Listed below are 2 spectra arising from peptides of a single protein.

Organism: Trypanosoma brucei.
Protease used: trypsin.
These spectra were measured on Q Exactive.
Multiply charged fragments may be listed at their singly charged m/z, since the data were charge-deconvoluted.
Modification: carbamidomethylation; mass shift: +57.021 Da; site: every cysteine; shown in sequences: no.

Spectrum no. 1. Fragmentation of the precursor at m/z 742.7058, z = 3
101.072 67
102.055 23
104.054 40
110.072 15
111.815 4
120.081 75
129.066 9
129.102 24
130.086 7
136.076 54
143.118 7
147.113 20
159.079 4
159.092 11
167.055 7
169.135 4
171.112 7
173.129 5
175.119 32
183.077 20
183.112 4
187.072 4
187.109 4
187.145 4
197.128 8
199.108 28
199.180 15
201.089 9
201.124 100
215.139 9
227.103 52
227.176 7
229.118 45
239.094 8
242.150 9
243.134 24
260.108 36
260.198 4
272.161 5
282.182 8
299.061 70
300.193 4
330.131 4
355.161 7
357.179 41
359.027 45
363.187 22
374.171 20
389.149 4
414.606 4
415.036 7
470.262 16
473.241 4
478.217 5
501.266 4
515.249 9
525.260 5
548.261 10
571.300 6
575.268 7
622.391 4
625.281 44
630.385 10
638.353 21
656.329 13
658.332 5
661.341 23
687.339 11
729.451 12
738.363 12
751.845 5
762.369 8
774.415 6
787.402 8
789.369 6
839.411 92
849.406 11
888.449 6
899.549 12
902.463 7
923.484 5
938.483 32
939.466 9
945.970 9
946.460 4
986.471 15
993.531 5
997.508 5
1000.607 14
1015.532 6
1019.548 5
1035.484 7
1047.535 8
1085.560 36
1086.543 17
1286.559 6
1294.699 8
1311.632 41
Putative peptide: DLQLSVMQPEFVTLFDSEK
How sure: very strong, 99%
Alternatives: none
Matched peaks:
m/z 201.12: a2
m/z 839.41: y7
m/z 120.08: F immonium
m/z 101.07: Q immonium
m/z 227.10: internal PE
m/z 229.12: b2
m/z 625.28: y5
m/z 1311.63: y11
m/z 357.18: b3
m/z 104.05: M immonium
m/z 1085.56: y9
m/z 260.11: internal MQ
m/z 938.48: y8
m/z 199.11: internal PE-CO
m/z 129.10: y1-H2O
m/z 102.06: E immonium
m/z 363.19: y3
m/z 638.35: b6-H2O
m/z 374.17: internal PEF
m/z 147.11: y1
m/z 470.26: b4
m/z 656.33: y11²⁺
m/z 738.36: y6
m/z 215.14: internal TL
m/z 242.15: internal LQ
m/z 787.40: b7
m/z 1047.54: y18-NH3²⁺
m/z 197.13: internal TL-H2O
m/z 282.18: internal LSV-H2O
m/z 130.09: y1-NH3
m/z 355.16: internal QPE
m/z 478.22: y4
m/z 473.24: internal PEFV
m/z 187.11: internal SV
m/z 300.19: internal LSV
m/z 187.15: internal TL-CO

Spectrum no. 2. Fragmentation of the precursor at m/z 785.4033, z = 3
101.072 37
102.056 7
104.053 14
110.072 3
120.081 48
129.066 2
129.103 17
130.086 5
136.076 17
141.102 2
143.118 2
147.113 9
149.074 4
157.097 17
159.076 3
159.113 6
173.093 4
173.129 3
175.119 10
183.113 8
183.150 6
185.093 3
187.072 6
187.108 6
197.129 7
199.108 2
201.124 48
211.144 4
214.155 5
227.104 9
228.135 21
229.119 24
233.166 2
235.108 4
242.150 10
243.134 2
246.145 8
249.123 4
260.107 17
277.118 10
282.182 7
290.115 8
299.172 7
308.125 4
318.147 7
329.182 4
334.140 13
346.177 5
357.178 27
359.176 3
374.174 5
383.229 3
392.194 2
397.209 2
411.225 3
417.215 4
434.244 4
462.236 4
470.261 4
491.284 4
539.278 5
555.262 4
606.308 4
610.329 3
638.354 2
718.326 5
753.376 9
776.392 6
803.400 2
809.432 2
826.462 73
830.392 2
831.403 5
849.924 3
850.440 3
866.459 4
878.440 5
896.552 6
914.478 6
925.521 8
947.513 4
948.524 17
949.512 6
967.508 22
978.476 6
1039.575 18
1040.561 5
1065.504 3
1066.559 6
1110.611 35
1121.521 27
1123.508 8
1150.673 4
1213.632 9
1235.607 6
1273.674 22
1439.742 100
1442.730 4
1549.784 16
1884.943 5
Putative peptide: DLQLSVMQPEFVTLFDSEKK
How sure: very strong, 99%
Alternatives: none
Matched peaks:
m/z 1439.74: y12
m/z 120.08: F immonium
m/z 201.12: a2
m/z 101.07: Q immonium
m/z 357.18: b3
m/z 229.12: b2
m/z 967.51: y8
m/z 129.10: y1-H2O
m/z 1549.78: y13-H2O
m/z 104.05: M immonium
m/z 753.38: y6
m/z 147.11: y1
m/z 1213.63: y10
m/z 246.15: y4²⁺
m/z 102.06: E immonium
m/z 318.15: internal SVM
m/z 374.17: internal PEF
m/z 130.09: y1-NH3
m/z 539.28: b5-H2O
m/z 1884.94: y16
m/z 329.18: a3
m/z 470.26: b4
m/z 606.31: y5
m/z 491.28: y4
m/z 866.46: y7
m/z 359.18: internal VMQ
m/z 849.92: y14²⁺
m/z 638.35: b6-H2O

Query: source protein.
Ubiquitin-activating enzyme E1, putative (Tb08.26A17.680, Q57XC5).

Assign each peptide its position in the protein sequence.
DLQLSVMQPEFVTLFDSEK (293-311), DLQLSVMQPEFVTLFDSEKK (293-312).

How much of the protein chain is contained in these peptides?
Covered residues: 20/1055 (2%).